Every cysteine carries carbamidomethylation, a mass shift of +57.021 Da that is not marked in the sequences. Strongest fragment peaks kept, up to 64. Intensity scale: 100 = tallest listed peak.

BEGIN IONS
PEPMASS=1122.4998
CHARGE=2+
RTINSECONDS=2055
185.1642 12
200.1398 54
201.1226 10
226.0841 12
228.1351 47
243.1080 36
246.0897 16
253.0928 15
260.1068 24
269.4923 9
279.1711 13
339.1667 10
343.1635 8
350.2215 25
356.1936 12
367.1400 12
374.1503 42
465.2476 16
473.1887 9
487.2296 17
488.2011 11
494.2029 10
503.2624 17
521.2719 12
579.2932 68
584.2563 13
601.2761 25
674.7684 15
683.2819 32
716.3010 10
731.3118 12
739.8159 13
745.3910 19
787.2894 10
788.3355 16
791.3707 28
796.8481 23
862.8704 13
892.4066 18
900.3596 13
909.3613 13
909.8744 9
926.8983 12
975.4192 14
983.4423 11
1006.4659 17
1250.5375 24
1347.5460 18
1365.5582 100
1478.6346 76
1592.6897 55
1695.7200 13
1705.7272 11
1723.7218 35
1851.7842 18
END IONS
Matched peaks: 279.1711 [y2+ +LF], 521.2719 [y4+ +QN], 350.2215 [b3+ +IVH], 465.2476 [b4+ +D], 579.2932 [b5+ +N], 791.3707 [b7+ +PD], 892.4066 [b8+ +T], 1006.4659 [b9+ +N], 1250.5375 [b11+ +DE], 1365.5582 [b12+ +D], 683.2819 [b12++], 1478.6346 [b13+ +I], 739.8159 [b13++], 1592.6897 [b14+ +N], 796.8481 [b14++], 1723.7218 [b15+ +M], 1851.7842 [b16+ +Q], 503.2624 [y4-H2O+], 1347.5460 [b12-H2O+], 674.7684 [b12-NH3++], 731.3118 [b13-NH3++], 788.3355 [b14-NH3++], 1705.7272 [b15-H2O+], 185.1642 [a2+], 200.1398 [internal-IN-CO], 228.1351 [internal-IN], 243.1080 [internal-QN], 246.0897 [internal-NM], 253.0928 [internal-HD], 260.1068 [internal-MQ], 343.1635 [internal-DIN], 356.1936 [internal-QNL], 367.1400 [internal-HDN], 374.1503 [internal-NMQ], 473.1887 [internal-DEDI]
Candidate: IVHDNPDTNDEDINMQNLF - secure, 99%
Modified residues: none
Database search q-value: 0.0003
Observed mass: 2242.985 Da
Residues whose order the peaks leave open: I1-H3, P6-D7, D10-E11, L18-F19

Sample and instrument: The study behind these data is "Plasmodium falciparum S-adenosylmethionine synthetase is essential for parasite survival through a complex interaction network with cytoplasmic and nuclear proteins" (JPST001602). Protease used: trypsin. Acquired with HCD fragmentation.